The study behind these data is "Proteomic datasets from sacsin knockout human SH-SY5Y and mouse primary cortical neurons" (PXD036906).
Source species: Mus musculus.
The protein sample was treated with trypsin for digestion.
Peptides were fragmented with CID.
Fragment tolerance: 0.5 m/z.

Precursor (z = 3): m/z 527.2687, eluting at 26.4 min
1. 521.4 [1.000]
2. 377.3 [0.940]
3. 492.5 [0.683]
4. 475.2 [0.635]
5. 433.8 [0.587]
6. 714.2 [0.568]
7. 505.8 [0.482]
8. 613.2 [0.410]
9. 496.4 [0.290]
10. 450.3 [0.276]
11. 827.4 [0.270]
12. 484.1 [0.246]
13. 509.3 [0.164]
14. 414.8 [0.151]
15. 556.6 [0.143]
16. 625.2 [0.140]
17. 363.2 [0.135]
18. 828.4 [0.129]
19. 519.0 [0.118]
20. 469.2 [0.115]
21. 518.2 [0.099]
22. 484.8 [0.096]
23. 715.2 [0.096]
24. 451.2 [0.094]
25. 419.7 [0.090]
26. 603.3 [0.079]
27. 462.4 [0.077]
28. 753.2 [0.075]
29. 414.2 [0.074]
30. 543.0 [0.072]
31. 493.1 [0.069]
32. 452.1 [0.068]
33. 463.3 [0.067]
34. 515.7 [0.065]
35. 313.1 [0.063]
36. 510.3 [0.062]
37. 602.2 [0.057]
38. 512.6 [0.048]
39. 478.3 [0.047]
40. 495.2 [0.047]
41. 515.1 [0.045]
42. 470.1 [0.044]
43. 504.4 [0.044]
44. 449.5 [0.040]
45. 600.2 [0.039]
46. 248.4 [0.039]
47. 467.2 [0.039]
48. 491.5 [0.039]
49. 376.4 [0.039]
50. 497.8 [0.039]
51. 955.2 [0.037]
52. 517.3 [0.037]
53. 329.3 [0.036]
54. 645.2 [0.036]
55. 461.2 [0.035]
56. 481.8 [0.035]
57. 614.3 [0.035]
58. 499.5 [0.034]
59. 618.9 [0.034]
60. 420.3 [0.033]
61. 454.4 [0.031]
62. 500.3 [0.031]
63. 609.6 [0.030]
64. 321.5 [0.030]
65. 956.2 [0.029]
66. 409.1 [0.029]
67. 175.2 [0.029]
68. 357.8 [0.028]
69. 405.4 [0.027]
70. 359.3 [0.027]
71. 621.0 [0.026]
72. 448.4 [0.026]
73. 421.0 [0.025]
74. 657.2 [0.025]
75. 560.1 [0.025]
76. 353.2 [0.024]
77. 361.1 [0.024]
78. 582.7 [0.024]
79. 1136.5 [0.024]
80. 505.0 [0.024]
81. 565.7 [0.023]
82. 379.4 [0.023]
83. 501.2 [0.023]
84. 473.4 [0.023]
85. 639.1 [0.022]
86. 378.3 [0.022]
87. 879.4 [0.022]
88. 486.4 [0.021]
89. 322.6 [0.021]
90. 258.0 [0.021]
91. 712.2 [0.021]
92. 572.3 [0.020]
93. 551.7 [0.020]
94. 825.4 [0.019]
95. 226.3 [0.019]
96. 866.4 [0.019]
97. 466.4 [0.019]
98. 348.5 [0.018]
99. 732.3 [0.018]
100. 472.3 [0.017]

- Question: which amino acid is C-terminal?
  It is arginine (R).

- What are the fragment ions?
  175.2  y1
363.2  y3
450.3  y4
613.2  y5
714.2  y6
357.8  y6²⁺
827.4  y7
414.2  y7²⁺
359.3  b1
496.4  b2
625.2  b3
753.2  b4
377.3  b4²⁺
866.4  b5
433.8  b5²⁺
484.1  b6²⁺
469.2  y8-H2O²⁺
475.2  b6-H2O²⁺
556.6  b7-H2O²⁺
521.4  precursor-H2O³⁺
451.2  y4 13C
614.3  y5 13C
715.2  y6 13C
828.4  y7 13C

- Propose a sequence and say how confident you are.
  1. (+229.16)-EHEQLTYSSTR: 0.99

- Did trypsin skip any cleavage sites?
  None present.